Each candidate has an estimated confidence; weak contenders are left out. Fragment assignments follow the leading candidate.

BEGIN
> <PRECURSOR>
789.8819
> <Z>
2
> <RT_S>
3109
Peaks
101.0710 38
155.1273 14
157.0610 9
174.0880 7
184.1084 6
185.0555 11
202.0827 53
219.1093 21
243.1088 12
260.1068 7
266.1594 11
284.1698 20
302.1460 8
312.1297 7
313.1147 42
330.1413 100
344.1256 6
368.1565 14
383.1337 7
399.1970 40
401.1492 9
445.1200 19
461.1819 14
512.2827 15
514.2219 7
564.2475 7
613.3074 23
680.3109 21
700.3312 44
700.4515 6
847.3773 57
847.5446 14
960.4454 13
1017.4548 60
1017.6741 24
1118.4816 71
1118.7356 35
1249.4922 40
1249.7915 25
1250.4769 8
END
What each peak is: 155.1273 = y1 | 284.1698 = y2 | 399.1970 = y3 | 512.2827 = y4 | 202.0827 = b2 | 330.1413 = b3 | 461.1819 = b4 | 266.1594 = y2-H2O | 185.0555 = b2-NH3 | 312.1297 = b3-H2O | 313.1147 = b3-NH3 | 174.0880 = a2 | 302.1460 = a3 | 101.0710 = Q immonium
Rank 1: SNQMTGLFSTIDEK[Label:13C(6)15N(2)]
Conf.: 99%
Monoisotopic mass: 1577.7487 Da
Matched intensity: 40%

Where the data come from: Species: Escherichia coli. Proteins were proteolysed with trypsin. How were the spectra acquired? On LTQ Orbitrap Elite, using HCD.